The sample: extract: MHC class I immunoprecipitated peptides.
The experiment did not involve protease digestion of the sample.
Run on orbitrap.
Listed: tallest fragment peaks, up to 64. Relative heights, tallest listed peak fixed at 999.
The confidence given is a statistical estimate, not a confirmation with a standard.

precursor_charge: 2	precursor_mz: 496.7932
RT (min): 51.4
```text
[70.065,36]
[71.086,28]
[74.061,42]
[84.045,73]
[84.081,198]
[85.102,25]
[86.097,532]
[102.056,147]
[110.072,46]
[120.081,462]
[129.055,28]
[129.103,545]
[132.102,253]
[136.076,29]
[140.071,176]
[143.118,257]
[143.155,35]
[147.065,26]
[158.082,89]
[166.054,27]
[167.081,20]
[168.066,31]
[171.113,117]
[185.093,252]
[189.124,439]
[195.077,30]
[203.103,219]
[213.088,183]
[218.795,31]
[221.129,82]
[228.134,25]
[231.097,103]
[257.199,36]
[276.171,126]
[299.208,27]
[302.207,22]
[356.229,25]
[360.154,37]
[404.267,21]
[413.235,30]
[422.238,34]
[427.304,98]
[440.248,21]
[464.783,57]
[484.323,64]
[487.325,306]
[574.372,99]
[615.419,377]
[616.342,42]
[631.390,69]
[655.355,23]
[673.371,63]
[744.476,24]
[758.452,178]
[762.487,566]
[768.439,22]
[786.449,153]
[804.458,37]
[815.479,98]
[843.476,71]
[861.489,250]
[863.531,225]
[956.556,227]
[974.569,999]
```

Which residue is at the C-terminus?
L/I, that is, leucine or isoleucine.

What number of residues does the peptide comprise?
Length: 9 residues.

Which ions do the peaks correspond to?
T immonium 74.061 | E-H2O immonium 84.045 | K-NH3 immonium 84.081 | L/I immonium 86.097 | a1 102.056 | F immonium 120.081 | y1 132.102 | y2-H2O 171.113 | y2 189.124 | a2 203.103 | b2-H2O 213.088 | GLG internal 228.134 | b2 231.097 | KK internal 257.199 | FK internal 276.171 | KGL internal 299.208 | y3 302.207 | KGLG internal 356.229 | b3-H2O 360.154 | FKK internal 404.267 | b8-H2O^2 422.238 | KKGL internal 427.304 | y5 487.325 | y6 615.419 | b5-H2O 616.342 | b6-H2O 673.371 | y7 762.487 | b7-H2O 786.449 | b7 804.458 | b8-H2O 843.476 | b8 861.489 | y8 863.531

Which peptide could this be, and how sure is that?
ETFKKGLGL (0.99)

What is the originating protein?
Sorbitol dehydrogenase (SORD, Q00796), residues 336 to 344.

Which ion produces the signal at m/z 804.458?
m/z: 804.458 | Ion: b7 | Description: the first 7 residues (ETFKKGL), charge 1+

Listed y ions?
y1, y2, y3, y5, y6, y7 and y8.

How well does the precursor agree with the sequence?
The theoretical m/z is 496.7924, which gives an error of +1.6 ppm.